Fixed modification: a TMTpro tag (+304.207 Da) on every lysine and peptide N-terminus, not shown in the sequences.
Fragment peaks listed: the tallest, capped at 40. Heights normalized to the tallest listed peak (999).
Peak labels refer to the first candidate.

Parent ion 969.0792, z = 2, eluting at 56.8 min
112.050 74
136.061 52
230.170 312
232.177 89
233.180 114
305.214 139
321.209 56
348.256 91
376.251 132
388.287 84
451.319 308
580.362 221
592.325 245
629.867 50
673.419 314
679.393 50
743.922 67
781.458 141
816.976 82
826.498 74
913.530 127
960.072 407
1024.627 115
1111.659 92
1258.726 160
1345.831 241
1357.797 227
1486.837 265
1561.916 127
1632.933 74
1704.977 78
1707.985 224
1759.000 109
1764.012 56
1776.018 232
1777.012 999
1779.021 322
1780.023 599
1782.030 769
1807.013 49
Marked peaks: intact tag at 305.214, a1 at 348.256, b1 at 376.251, y1 at 451.319, y2 at 580.362, b3 at 592.325, b6++ at 629.867, y6++ at 673.419, b8++ at 743.922, y8++ at 781.458, y4 at 826.498, y5 at 913.530, precursor-H2O++ at 960.072, b4 at 1024.627, b5 at 1111.659, b6 at 1258.726, y6 at 1345.831, b7 at 1357.797, b8 at 1486.837, y8 at 1561.916
Peptide: ATDKSFVEK - almost certain, 99%
Mods: only the fixed ones; Formula: C69[13C]21H148N14[15N]6O25; Calculated mass: 1936.1451 Da; Error: -0.7 ppm; Backbone bonds with an ion: 7 of 8; Precursor neutral mass: 1936.144 Da; Order not shown by the fragments: T2-D3

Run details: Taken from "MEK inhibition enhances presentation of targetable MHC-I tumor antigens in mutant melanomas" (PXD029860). Sample source (organism): Homo sapiens. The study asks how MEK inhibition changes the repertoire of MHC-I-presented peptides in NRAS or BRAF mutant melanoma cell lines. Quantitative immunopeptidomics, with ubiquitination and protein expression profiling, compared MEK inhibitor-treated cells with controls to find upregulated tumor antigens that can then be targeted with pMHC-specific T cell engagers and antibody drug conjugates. Recorded for this sample: strain: SK-MEL-28; material: melanoma cells. Digestion: trypsin. Fragment spectra were generated by HCD and measured on Orbitrap Exploris 480.